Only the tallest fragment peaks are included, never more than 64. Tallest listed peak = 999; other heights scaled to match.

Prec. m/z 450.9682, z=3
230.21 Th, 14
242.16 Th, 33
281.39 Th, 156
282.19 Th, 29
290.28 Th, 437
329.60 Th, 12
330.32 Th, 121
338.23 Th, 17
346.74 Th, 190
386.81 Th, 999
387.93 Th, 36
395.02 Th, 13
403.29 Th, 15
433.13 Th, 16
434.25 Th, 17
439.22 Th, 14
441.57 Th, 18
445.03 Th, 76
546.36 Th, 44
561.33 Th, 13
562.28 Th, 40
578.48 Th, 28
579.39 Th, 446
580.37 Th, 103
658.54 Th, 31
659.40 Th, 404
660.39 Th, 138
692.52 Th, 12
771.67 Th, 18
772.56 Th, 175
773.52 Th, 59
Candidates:
1. (tmtpro)-VAALIQK(tmtpro) 0.95
PTMs: a TMTpro tag on the N-terminus and a TMTpro tag on K7 | Theoretical neutral mass: 1349.8892 Da | Cleavages seen: 3 of 6 | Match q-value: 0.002 | Observed mass: 1349.883 Da | Residues the ladder does not order: V1-A3, Q6-K7
What each peak is: 290.28 [y(2)(2+)]; 330.32 [b(4)(2+)]; 346.74 [y(3)(2+)]; 386.81 [b(5)(2+)]; 445.03 [p-H2O(3+)]; 546.36 [b(3)]; 562.28 [y(2)-NH3]; 579.39 [y(2)]; 580.37 [y(2) 13C]; 659.40 [b(4)]; 660.39 [b(4) 13C]; 772.56 [b(5)]; 773.52 [b(5) 13C]

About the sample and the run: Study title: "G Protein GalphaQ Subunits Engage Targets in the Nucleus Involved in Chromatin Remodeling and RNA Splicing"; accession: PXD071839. The origin of the sample is Homo sapiens. Experimental condition: strain: HEK293A; material: cells; extract: streptavidin pulldown of biotinylated proteins; multiplexed conditions: Galphaq(Q209L)-TurboID, Galphaq(wild type)-TurboID, TurboID-CaaX control. The enzyme used for digestion was trypsin. Instrument: Orbitrap Fusion, CID. Fragments were measured at unit resolution, so match them within 0.5 m/z.